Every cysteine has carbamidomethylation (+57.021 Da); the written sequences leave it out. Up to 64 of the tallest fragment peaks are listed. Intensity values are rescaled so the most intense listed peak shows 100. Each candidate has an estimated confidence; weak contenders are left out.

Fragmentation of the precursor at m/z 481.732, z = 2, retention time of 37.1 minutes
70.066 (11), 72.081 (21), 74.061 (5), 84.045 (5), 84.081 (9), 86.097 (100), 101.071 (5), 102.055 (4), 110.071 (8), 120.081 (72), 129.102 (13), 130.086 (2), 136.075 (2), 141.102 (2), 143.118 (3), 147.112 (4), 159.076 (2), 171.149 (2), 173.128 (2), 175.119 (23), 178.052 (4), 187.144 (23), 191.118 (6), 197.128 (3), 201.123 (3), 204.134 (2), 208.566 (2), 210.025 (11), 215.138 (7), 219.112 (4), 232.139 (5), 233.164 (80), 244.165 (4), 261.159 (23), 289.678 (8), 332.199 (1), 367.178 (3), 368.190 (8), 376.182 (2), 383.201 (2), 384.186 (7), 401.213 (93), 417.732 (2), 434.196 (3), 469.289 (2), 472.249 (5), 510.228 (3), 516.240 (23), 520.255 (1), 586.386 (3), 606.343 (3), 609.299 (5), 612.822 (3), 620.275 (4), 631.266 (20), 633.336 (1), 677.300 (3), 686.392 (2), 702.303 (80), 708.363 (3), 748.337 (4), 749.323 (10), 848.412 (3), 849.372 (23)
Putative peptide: LFADDPER, near certain
Modified residues: none
Elemental formula: C42H63N11O15
Bonds covered: 6 of 7
Protein: Oxidoreductase (RAM_01440, A0A9R0NQI7)
Residues: 83-90
Order taken from the database: P6-E7
Identified fragments:
mz,ion
86.097,imm L/I
401.213,y3
702.303,y6
233.164,a2
120.081,imm F
261.159,b2
849.372,y7
175.119,y1
516.240,y4
631.266,y5
70.066,imm P
384.186,y3-NH3
191.118,FA-CO internal
84.045,imm E-H2O
102.055,imm E
219.112,FA internal
383.201,y3-H2O
332.199,b3

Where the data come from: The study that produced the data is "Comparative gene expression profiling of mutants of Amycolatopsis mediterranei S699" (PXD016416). Sample source (organism): Amycolatopsis mediterranei S699. Digestion enzyme: trypsin. The data come from Q Exactive.